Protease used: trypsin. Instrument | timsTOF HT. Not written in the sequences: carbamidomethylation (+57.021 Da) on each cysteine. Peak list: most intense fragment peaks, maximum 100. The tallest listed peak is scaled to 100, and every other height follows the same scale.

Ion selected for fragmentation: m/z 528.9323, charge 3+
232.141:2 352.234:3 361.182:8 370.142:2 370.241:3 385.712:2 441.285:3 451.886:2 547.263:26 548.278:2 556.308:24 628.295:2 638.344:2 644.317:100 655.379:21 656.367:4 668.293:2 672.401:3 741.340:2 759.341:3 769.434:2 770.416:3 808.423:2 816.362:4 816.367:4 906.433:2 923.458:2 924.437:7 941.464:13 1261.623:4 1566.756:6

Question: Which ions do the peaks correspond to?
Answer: 232.141 is y2, 352.234 is b3-H2O, 361.182 is y3, 370.241 is b3, 441.285 is b4, 547.263 is y4, 556.308 is b5, 638.344 is b6-NH3, 644.317 is y5, 655.379 is b6, 741.340 is y6-H2O, 759.341 is y6, 808.423 is b8-H2O, 816.362 is y7, 923.458 is b9-H2O, 924.437 is b9-NH3, 941.464 is b9

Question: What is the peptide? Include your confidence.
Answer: KQLADVNGDPWEGR (firm)

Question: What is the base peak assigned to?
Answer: m/z 644.317 corresponds to y5, i.e. the last 5 residues (PWEGR), charge 1+.